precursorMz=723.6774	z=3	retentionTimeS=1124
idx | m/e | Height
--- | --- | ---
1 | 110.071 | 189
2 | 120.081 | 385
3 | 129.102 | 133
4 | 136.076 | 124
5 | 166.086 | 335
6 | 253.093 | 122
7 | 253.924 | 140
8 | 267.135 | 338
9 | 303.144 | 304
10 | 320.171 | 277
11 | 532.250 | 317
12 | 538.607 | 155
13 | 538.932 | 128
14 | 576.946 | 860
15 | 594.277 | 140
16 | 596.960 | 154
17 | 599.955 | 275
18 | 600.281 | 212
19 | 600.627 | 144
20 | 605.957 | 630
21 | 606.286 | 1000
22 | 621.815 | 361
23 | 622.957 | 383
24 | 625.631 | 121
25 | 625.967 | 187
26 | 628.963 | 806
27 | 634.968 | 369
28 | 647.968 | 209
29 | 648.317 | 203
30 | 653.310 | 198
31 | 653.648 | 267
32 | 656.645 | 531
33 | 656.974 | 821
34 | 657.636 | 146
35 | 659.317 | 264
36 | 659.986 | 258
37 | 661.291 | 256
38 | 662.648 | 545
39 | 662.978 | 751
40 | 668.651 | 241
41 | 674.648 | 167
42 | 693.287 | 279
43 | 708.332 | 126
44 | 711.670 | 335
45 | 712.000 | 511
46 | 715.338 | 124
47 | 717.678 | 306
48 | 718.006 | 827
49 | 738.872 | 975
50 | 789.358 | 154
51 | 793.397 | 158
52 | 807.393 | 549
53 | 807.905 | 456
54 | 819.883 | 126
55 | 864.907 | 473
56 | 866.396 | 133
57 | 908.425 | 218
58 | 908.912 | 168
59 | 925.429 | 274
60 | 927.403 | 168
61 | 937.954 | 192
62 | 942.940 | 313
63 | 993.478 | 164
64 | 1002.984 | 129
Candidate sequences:
  YRPDEQPSLRPHHDSSTF - 0.99
Modifications: none | Calculated mass: 2168.0035 Da | Mass error: +3.2 ppm | Share of listed intensity explained: 37% | Bond coverage: 11 of 17 | Protein match: Multifunctional procollagen lysine hydroxylase and glycosyltransferase LH3 (Plod3, Q9R0E1) | Position in protein: 659-676 | Species: Mus musculus | Precursor neutral mass: 2168.010 Da
Peaks accounted for: b12++ at 738.872, prec-NH3+++ at 718.006, b13++ at 807.393, b14++ at 864.907, imm F at 120.081, b10++ at 621.815, y2 at 267.135, y1 at 166.086, b4 at 532.250, b16-H2O++ at 942.940, prec-H2O+++ at 717.678, b2-NH3 at 303.144, y6 at 693.287, b2 at 320.171, y16++ at 925.429, b5 at 661.291, b15++ at 908.425, imm H at 110.071, y8 at 927.403, b17-H2O++ at 993.478, b6 at 789.358, imm Y at 136.076

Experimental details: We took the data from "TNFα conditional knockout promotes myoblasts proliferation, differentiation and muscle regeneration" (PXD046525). The sample derives from Mus musculus. Nuclear/cytoplasmic protein kit extraction, sonication, acetone precipitation, trypsin digestion, DTT/IAA; nanoLC (EASY-nLC 1200, 25 cm C18, 90 min gradient) on Orbitrap Exploris 480 with FAIMS (-45/-65 V), DDA top-25 HCD. The sample: material: primary myoblasts; genotype: floxed control (Tnf flox); time: 2 days differentiation; extract: cytoplasmic protein fraction. The sample was digested using trypsin. Spectra were acquired by HCD fragmentation; the instrument was Orbitrap Exploris 480.